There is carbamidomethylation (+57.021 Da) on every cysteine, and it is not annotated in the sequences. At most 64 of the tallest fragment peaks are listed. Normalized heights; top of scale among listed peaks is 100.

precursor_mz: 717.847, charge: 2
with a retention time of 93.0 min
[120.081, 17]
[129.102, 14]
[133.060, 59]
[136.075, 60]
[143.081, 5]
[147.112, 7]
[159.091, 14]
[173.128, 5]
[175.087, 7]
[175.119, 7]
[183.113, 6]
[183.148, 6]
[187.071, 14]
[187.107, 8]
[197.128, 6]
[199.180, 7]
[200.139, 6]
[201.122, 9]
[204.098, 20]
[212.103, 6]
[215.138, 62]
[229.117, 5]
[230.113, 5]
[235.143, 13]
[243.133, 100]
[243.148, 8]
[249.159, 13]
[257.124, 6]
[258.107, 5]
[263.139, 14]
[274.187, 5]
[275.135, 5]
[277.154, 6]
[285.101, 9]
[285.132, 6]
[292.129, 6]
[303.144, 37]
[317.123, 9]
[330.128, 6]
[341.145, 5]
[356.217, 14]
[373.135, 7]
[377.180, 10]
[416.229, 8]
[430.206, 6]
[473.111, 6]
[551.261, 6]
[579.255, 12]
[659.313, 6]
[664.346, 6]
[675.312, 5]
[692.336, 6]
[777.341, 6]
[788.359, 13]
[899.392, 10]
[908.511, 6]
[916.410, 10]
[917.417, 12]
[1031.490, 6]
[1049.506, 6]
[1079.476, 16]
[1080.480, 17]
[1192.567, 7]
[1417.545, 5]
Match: LEIYQEDQIHF, confident, 99%
Mods: none | Monoisotopic mass: 1433.6827 Da | Protein match: Testis-expressed protein 264 (TEX264, Q9Y6I9) | Position in protein: 170-180 | Species: Homo sapiens | Observed mass: 1433.679 Da | Cleavage: one end was not made by the enzyme
Peak annotations: 243.133 b2; 215.138 a2; 136.075 immonium Y; 303.144 y2; 1080.480 y8 M+1; 120.081 immonium F; 1079.476 y8; 356.217 b3; 788.359 y6; 249.159 int IY-28; 916.410 y7; 899.392 y7-17; 416.229 y3; 373.135 int QED; 1192.567 y9; 285.132 y2-18; 277.154 int IY; 292.129 int YQ; 659.313 y5; 258.107 int QE; 230.113 int QE-28

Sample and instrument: The analysed material came from Homo sapiens. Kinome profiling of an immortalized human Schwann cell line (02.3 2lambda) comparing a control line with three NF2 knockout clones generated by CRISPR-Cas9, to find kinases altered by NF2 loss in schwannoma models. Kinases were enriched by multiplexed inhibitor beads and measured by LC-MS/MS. Experimental condition: strain: hTERT ipn02.3 2lambda Schwann cell line; material: cultured Schwann cells; genotype: NF2 knockout; clone: NF2 knockout clone 3; medium: DMEM with 10% fetal bovine serum; extract: multiplexed kinase inhibitor bead (MIB) enrichment. Cleaved with trypsin. Recorded with HCD fragmentation (instrument: Q Exactive HF).